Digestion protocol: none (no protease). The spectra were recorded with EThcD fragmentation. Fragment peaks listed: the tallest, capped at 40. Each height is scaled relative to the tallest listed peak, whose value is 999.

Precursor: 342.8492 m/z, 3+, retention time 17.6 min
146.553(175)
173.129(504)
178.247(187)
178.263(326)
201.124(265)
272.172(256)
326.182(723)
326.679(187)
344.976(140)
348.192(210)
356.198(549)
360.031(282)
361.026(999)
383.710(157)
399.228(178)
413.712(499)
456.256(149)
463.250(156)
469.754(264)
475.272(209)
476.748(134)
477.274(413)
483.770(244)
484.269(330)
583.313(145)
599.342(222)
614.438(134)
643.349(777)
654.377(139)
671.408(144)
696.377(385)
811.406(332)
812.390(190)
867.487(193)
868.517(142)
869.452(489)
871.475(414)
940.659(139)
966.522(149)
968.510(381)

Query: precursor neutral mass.
1025.526 Da, i.e. (m/z − 1.00728) × 3.

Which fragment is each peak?
173.129 = a2, 201.124 = b2, 272.172 = y2, 348.192 = z6^2, 356.198 = y6^2, 413.712 = y7^2, 463.250 = y8^2, 643.349 = c6, 654.377 = y5, 696.377 = z6+H, 811.406 = z7+H, 869.452 = c8

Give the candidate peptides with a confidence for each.
TVDGPREPR (confident, 99%)

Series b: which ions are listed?
b2.

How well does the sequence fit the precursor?
The error is +0.4 ppm, given a calculated m/z of 342.8491.

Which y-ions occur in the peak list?
y2, y5, y6, y7 and y8.

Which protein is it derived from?
Runt-related transcription factor 1 (RUNX1, Q01196), residues 169 to 177 (not unique: other genes encoding it, 2).